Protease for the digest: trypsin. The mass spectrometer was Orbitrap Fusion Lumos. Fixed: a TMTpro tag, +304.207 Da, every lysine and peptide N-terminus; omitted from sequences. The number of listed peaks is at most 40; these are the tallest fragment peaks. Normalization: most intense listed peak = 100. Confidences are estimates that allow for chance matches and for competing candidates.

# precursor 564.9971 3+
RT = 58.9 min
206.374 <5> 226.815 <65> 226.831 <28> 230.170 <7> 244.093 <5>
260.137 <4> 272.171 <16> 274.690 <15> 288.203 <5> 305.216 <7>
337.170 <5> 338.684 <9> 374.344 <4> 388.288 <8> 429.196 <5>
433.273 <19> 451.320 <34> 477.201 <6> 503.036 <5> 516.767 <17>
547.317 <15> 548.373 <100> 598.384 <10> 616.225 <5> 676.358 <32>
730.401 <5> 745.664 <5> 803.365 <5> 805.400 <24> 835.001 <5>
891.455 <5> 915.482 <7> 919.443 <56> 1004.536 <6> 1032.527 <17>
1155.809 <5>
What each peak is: {"244.093": "internal NE", "274.690": "y2²⁺", "305.216": "whole tag", "433.273": "b1", "451.320": "y1", "547.317": "b2", "548.373": "y2", "676.358": "b3", "805.400": "b4", "891.455": "a5", "919.443": "b5", "1004.536": "a6", "1032.527": "b6"}
Call: QNEENLLPK
Chance of being right: 99%
Not ruled out: n/a
Chemical formula: C62[13C]14H127N15[15N]4O23
Explained intensity: 59%
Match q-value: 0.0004
Neutral mass: 1691.969 Da
Order not shown by the fragments: none